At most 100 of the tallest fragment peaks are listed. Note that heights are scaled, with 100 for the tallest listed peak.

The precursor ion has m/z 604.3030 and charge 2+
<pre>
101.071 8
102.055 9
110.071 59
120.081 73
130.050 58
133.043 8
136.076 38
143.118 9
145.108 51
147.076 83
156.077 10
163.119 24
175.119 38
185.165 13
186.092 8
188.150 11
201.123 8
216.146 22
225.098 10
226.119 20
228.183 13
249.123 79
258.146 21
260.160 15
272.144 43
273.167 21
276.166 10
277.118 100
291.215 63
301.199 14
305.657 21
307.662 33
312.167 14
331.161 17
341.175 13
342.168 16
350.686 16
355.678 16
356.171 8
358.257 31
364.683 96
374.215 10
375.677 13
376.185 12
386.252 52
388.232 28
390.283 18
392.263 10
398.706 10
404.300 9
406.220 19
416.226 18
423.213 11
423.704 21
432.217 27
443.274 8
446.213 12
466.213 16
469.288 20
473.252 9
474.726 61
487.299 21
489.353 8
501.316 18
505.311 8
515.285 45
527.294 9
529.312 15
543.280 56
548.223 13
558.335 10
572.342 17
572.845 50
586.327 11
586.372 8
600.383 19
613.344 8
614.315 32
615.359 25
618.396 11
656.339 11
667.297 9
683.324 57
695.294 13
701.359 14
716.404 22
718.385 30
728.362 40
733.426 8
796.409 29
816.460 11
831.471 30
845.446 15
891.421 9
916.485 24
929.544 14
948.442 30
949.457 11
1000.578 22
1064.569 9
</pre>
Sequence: [+144.1021]-FNHANYGLQ
Estimated probability: 0.99
Molecular formula: C52[13C]3H78N15[15N]O15
Theoretical neutral mass: 1206.5904 Da
Precursor mass error: +0.9 ppm
Explained intensity: 36%
Backbone bonds with an ion: 7 of 8
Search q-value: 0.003
From protein: Flavin-containing monooxygenase (Gm4846, B2RWH8)
Species: Mus musculus
Observed mass: 1206.591 Da
Ions assigned:
  101.071 immonium Q
  110.071 immonium H
  120.081 immonium F
  130.050 y1-NH3+
  136.076 immonium Y
  145.108 whole tag
  147.076 y1+
  260.160 y2+
  307.662 b4++
  355.678 b5-H2O++
  356.171 b5-NH3++
  364.683 b5++
  406.220 b2+
  446.213 b6++
  466.213 b7-NH3++
  474.726 b7++
  515.285 a3+
  543.280 b3+
  614.315 b4+
  728.362 b5+
  891.421 b6+
  948.442 b7+

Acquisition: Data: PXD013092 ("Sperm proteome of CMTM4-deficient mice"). The origin of the sample is Mus musculus. Experimental condition: material: sperm; itraq mix: Cmtm4 knockout and wild type. Protease for the digest: trypsin. Mass spectrometer: Q Exactive.